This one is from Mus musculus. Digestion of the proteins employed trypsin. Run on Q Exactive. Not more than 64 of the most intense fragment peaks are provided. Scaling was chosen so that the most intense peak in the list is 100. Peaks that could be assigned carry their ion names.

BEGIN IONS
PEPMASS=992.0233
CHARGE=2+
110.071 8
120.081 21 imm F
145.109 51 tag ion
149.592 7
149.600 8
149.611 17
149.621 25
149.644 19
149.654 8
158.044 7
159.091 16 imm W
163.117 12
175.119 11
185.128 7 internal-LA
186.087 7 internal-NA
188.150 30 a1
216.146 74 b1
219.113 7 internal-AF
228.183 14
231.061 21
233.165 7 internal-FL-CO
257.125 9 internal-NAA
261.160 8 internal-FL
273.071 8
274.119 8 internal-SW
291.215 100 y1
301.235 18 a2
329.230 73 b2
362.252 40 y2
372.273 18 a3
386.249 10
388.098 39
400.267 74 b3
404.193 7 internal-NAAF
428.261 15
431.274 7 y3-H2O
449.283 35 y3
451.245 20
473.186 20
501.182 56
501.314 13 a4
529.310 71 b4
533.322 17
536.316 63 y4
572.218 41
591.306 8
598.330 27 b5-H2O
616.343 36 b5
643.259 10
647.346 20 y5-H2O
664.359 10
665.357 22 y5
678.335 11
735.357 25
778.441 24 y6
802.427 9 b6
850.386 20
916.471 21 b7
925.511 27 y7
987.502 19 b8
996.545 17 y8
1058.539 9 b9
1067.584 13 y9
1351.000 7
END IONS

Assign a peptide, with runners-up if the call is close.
{"[iTRAQ4plex]-ALAESWNAAFLESSAK[iTRAQ4plex]": "99%"}

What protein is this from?
GTP-binding protein Rheb (Rheb, Q921J2), residues 136 to 151.

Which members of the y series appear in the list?
y1, y2, y3, y4, y5, y6, y7, y8 and y9.

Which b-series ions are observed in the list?
b1, b2, b3, b4, b5, b6, b7, b8 and b9.

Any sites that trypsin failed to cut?
There are none.